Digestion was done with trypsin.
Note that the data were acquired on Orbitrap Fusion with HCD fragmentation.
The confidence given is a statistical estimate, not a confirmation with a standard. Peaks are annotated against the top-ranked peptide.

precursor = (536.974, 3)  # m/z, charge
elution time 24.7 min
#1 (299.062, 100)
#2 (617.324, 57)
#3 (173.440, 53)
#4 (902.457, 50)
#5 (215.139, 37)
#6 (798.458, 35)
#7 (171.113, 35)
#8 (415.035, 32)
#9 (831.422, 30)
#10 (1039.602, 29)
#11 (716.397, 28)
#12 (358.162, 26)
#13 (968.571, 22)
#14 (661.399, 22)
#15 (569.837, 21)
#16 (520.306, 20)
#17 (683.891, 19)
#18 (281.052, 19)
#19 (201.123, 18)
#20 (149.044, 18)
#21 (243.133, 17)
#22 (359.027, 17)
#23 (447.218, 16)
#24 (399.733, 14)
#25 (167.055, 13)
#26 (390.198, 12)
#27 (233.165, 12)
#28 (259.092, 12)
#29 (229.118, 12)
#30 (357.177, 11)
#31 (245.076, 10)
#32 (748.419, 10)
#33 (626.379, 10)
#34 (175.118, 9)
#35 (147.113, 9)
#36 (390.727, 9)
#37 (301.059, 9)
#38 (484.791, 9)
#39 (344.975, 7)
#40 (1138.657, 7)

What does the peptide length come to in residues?
Number of residues: 15.

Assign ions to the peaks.
175.118 y_1, 661.399 y_6, 798.458 y_7, 399.733 y_7²⁺, 968.571 y_9, 484.791 y_9²⁺, 1039.602 y_10, 520.306 y_10²⁺, 1138.657 y_11, 569.837 y_11²⁺, 626.379 y_12²⁺, 683.891 y_13²⁺, 748.419 y_14²⁺, 243.133 b_2, 358.162 b_3, 390.727 y_7-H2O²⁺, 215.139 a_2

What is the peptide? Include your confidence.
#1 IEDIVAGIHTSVAKR, probability 99%

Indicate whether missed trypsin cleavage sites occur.
1 left uncut: after K14.